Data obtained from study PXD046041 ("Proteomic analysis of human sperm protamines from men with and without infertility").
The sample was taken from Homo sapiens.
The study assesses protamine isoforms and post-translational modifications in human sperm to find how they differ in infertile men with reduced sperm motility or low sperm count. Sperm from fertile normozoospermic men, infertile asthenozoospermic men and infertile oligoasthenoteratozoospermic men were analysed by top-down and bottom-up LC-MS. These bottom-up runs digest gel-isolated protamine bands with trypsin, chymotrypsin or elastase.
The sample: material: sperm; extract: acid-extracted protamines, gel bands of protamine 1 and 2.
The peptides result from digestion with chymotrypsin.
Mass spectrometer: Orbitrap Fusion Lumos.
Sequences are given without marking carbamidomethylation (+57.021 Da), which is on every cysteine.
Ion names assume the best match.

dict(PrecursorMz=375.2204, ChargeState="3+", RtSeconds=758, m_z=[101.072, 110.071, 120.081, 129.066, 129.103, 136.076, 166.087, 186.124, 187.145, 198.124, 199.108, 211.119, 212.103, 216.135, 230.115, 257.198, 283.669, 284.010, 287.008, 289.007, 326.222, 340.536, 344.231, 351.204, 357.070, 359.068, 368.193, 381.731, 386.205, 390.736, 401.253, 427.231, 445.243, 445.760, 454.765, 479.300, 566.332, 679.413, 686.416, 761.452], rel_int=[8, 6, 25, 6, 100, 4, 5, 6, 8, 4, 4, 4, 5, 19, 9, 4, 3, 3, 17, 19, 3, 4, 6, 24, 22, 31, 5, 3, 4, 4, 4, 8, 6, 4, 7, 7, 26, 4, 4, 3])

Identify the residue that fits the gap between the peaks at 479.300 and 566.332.
Between the peaks lies a gap of 87.032, matching serine (S), for which the residue mass is 87.032.

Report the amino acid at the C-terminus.
Phenylalanine, written F.

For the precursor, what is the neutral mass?
Evaluating 3 × (m/z − 1.00728) gives 1122.639 Da.

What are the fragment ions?
y1 +F = 166.087, y3 +KG = 351.204, y4 +K = 479.300, y5 +S = 566.332, y5^2 = 283.669, y6 +I = 679.413, y7^2 +T = 390.736, y9^2 +GA = 454.765, b2 +SK = 216.135, b5 +GAT = 445.243, y7-H2O^2 = 381.731, y9-H2O^2 = 445.760, b2-H2O = 198.124, b2-NH3 = 199.108, b5-H2O = 427.231, int. GAT-H2O = 212.103, int. GAT = 230.115, int. SKK-H2O = 326.222, int. SKK = 344.231, int. SKKG = 401.253, F immonium = 120.081

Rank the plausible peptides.
SKGATISKKGF (0.99)

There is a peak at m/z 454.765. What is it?
The peak at m/z 454.765 is y9^2: the last 9 residues (GATISKKGF), charge 2+.